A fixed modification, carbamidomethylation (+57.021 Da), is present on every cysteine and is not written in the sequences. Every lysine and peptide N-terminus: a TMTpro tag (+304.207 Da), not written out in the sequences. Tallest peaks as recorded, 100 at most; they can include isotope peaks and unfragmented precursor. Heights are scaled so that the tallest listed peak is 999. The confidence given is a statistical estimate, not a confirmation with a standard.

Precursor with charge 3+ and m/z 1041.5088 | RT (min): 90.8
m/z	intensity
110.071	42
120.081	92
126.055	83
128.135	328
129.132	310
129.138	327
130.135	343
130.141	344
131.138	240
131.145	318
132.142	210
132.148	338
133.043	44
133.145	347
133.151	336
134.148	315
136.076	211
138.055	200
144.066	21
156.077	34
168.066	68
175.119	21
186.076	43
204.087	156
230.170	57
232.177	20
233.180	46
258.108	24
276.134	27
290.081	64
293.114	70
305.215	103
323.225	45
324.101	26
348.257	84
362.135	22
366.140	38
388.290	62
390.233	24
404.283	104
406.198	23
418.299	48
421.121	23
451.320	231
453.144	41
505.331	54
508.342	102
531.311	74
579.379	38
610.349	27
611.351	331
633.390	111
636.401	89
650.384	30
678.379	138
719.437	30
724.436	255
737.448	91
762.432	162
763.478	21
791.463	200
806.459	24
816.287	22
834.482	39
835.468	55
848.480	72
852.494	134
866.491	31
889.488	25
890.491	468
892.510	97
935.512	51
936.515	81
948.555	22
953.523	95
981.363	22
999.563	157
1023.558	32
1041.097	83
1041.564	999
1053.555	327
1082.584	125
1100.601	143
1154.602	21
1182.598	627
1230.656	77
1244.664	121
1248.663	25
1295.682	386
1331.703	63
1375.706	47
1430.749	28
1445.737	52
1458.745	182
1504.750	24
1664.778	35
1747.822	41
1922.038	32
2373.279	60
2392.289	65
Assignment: VTQEQYELYCEMGSTFQLCK [0.99]
Modifications: only the fixed ones; Theoretical neutral mass: 3121.5056 Da; Matched intensity: 68%; Bond coverage: 18 of 19; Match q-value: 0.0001; Residues the ladder does not order: G13-S14
Assigned peaks: 120.081 [immonium F] | 128.135 [reporter] | 129.132 [reporter] | 129.138 [reporter] | 130.135 [reporter] | 130.141 [reporter] | 131.138 [reporter] | 131.145 [reporter] | 132.142 [reporter] | 132.148 [reporter] | 133.043 [immonium C(cam)] | 133.145 [reporter] | 133.151 [reporter] | 134.148 [reporter] | 136.076 [immonium Y] | 258.108 [int(QE)] | 276.134 [int(FQ)] | 290.081 [int(CE)] | 293.114 [int(YE)] | 305.215 [cleaved tag] | 324.101 [int(YC)] | 404.283 [b_1+] | 406.198 [int(YEL)] | 421.121 [int(CEM)] | 451.320 [y_1+] | 453.144 [int(YCE)] | 505.331 [b_2+] | 611.351 [y_2+] | 633.390 [b_3+] | 724.436 [y_3+] | 762.432 [b_4+] | 834.482 [y_4-H2O+] | 835.468 [y_4-NH3+] | 852.494 [y_4+] | 890.491 [b_5+] | 999.563 [y_5+] | 1053.555 [b_6+] | 1100.601 [y_6+] | 1154.602 [a_7+] | 1182.598 [b_7+] | 1244.664 [y_8+] | 1295.682 [b_8+] | 1375.706 [y_9+] | 1430.749 [a_9+] | 1458.745 [b_9+] | 1504.750 [y_10+] | 1664.778 [y_11+] | 1747.822 [b_11+]

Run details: The specimen is from Rattus norvegicus. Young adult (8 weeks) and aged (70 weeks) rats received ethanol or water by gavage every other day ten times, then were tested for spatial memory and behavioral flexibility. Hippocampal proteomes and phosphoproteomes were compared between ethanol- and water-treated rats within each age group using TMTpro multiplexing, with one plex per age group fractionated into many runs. Sample conditions: material: hippocampus; time: aged (70 weeks old at start); tmt mix: ethanol gavage and water gavage rats; fraction: 3. The protease used was trypsin. Measurements were performed with Q Exactive HF as the instrument.